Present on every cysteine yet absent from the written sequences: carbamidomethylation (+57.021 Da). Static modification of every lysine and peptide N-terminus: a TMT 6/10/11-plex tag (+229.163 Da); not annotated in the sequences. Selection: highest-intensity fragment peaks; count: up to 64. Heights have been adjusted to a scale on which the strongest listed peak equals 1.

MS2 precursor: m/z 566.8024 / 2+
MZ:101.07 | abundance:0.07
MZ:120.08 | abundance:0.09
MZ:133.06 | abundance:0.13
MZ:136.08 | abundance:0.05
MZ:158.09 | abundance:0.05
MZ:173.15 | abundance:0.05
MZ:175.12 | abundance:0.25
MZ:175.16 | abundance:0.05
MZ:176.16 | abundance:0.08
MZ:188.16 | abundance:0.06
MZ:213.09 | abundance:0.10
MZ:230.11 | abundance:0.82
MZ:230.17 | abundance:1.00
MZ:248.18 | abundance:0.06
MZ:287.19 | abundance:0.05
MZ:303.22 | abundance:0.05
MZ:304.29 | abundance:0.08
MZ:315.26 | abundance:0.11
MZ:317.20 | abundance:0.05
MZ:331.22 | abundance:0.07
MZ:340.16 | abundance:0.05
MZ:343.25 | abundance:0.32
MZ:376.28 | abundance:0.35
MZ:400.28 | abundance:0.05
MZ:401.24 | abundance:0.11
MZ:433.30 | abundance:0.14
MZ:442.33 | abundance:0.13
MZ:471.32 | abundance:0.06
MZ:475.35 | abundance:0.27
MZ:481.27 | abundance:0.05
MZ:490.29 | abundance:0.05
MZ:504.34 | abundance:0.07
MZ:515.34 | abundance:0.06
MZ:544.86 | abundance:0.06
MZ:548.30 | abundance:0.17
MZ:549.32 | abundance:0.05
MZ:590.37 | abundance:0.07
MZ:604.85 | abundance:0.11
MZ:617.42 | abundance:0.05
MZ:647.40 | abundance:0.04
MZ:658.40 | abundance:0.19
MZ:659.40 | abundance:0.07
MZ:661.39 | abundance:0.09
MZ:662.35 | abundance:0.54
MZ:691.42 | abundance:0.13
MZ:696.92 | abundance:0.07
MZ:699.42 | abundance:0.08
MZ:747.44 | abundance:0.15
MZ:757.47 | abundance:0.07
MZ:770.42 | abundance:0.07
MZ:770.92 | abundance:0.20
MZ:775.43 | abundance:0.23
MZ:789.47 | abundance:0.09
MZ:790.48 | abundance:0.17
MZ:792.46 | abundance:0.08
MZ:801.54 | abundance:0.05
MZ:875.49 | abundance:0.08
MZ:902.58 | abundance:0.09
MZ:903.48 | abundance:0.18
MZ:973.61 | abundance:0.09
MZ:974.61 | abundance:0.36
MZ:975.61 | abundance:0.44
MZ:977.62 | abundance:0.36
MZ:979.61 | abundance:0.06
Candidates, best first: {"GNFNIQPN": "99%"}
Elemental formula: C47[13C]4H78N13[15N]O15; Mass error: +2.4 ppm; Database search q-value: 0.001; Protein match: NADH-cytochrome b5 reductase 1 (Cyb5r1, Q5EB81); Location: 159-166; Protein's organism: Rattus norvegicus; Termini: one end was not made by the enzyme
Peak identities: 101.07 Q immonium; 120.08 F immonium; 133.06 y1; 213.09 y2-NH3; 230.11 y2; 230.17 whole tag; 287.19 b1; 340.16 y3-H2O; 401.24 b2; 548.30 b3; 662.35 b4; 747.44 a5; 775.43 b5; 875.49 a6; 903.48 b6

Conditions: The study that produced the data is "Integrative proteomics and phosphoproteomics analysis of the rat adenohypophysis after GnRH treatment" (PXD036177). The sample was obtained from Rattus norvegicus. Conditions of this sample: material: adenohypophysis; multiplexed conditions: negative control and GnRH (gonadorelin) treated. The peptides result from digestion with trypsin. The measurements used Q Exactive HF as the mass spectrometer and HCD for fragmentation.